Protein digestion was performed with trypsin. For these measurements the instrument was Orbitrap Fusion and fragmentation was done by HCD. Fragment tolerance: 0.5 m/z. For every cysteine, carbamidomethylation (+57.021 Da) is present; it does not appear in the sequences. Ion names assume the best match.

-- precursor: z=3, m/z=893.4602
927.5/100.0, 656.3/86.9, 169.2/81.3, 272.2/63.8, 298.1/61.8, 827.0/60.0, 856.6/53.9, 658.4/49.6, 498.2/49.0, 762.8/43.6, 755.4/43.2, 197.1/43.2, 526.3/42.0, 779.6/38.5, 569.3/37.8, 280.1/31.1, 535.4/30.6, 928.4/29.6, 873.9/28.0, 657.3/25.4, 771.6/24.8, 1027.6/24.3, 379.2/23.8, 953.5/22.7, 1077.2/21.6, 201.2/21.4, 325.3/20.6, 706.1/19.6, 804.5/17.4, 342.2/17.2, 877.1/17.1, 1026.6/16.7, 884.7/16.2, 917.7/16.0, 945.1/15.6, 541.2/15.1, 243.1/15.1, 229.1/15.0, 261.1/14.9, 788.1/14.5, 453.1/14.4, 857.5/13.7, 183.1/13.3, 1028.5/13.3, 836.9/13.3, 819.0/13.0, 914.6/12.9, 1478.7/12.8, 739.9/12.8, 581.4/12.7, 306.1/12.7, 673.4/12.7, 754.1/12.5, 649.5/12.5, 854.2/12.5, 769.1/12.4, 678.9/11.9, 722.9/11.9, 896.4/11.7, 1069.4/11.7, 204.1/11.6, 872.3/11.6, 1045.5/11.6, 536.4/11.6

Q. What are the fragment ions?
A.
y_2 272.2
y_3^2 201.2
y_4 498.2
y_5 569.3
y_6 656.3
y_7 755.4
y_8 856.6
y_9 927.5
y_10 1026.6
y_14 1478.7
y_14^2 739.9
y_16^2 873.9
y_17^2 917.7
y_19^2 1027.6
y_20^2 1077.2
b_2 197.1
b_3 298.1
b_5 526.3
b_10 1069.4
b_10^2 535.4
b_12^2 649.5
b_13^2 706.1
b_14^2 762.8
b_15^2 827.0
b_3-H2O 280.1
b_4-H2O 379.2
b_18-H2O^2 953.5
a_2 169.2
y_6 M+1 657.3
y_8 M+1 857.5
y_9 M+1 928.4

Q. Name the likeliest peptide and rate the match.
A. PVTVEVYGSHMPLNQVATVSAPEPR (prob. 99%)

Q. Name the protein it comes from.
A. Ribosome-recycling factor (frr, A0A147I209, Sphingomonas sanguinis), residues 39 to 63.

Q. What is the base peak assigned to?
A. mz=927.5; ion=y_9; description=the last 9 residues (ATVSAPEPR), charge 1+

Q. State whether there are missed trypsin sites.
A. The peptide contains none.